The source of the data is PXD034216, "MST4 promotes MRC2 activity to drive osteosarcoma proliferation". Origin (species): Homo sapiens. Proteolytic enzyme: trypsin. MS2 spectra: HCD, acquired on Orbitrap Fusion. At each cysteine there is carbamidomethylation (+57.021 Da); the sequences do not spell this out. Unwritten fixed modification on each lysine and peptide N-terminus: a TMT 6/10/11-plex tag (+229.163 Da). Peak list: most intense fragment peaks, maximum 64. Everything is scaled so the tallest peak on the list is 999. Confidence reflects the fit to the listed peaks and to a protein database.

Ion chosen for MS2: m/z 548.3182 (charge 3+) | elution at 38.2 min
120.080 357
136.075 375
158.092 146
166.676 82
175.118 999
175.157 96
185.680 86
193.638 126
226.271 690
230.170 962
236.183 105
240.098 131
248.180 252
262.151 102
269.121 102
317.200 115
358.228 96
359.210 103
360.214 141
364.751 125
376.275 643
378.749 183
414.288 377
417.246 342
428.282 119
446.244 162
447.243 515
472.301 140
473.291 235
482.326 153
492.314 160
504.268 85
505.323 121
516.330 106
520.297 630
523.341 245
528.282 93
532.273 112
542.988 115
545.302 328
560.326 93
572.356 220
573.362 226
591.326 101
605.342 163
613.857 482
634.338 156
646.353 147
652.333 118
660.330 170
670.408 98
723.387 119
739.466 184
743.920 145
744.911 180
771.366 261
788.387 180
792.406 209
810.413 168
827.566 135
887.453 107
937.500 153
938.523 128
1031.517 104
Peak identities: 175.118 is y1, 417.246 is y3, 532.273 is y4, 660.330 is y5, 788.387 is y6, 887.453 is y7, 1031.517 is y9, 193.638 is b1++, 378.749 is b5++, 428.282 is b6++, 492.314 is b7++, 613.857 is b9++, 670.408 is b10++, 158.092 is y1-NH3, 771.366 is y6-NH3, 482.326 is b2-NH3, 739.466 is b5-NH3, 605.342 is b9-NH3++, 230.170 is whole tag
Putative IDs:
1) RLLGSVQQDLER [99%]
Mods: only the fixed ones | Calculated mass: 1641.9365 Da | Error: -2.3 ppm | Matched intensity: 36% | Cleavages seen: 9 of 11 | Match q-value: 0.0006